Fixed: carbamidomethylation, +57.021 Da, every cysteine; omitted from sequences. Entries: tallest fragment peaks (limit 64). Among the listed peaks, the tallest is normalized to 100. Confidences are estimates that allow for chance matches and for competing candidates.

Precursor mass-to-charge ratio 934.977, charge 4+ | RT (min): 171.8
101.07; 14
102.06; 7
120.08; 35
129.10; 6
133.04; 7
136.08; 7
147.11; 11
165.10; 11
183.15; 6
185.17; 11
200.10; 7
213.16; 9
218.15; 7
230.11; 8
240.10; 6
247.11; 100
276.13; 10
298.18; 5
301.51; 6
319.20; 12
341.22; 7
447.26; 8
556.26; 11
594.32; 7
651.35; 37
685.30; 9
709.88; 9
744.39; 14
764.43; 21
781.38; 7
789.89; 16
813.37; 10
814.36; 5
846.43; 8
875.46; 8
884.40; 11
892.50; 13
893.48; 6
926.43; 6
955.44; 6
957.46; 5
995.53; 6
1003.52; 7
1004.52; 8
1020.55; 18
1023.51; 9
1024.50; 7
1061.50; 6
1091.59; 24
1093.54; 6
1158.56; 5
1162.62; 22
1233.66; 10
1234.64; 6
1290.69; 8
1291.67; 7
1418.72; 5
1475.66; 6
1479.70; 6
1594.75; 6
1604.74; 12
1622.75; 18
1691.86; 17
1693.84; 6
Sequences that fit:
  IVQTLQQHNDLQCLPLSEEEQAAAQQLGFQTAK, probability 0.90
Elemental formula: C160H258N46O55S | Calculated monoisotopic mass: 3735.8526 Da | Cleavages seen: 19 of 32 | Species: Gallus gallus | Neutral mass: 3735.879 Da
Identified fragments: imm Q 101.07, imm E 102.06, imm F 120.08, y1-H2O 129.10, imm C(cam) 133.04, y1 147.11, a2 185.17, internal-QA 200.10, b2 213.16, y2 218.15, internal-QT 230.11, internal-FQ 276.13, internal-PLS 298.18, y3 319.20, b3 341.22, y4 447.26, internal-PLSEE 556.26, y5 594.32, y6 651.35, b12++ 709.88, y7 764.43, b13-NH3++ 781.38, b13++ 789.89, b14++ 846.43, y8-NH3 875.46, y8 892.50, y9-NH3 1003.52, y9-NH3 13C 1004.52, y9 1020.55, y19++ 1023.51, y28+++ 1061.50, y10 1091.59, y11 1162.62, y12 1233.66, b11 1290.69, b12 1418.72, b14 1691.86

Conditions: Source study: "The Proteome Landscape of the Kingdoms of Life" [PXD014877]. Conditions of this sample: organism: Gallus gallus; fraction: high-pH fraction 7. Digested with trypsin. The peptide ions were fragmented by HCD; the mass spectrometer was Q Exactive.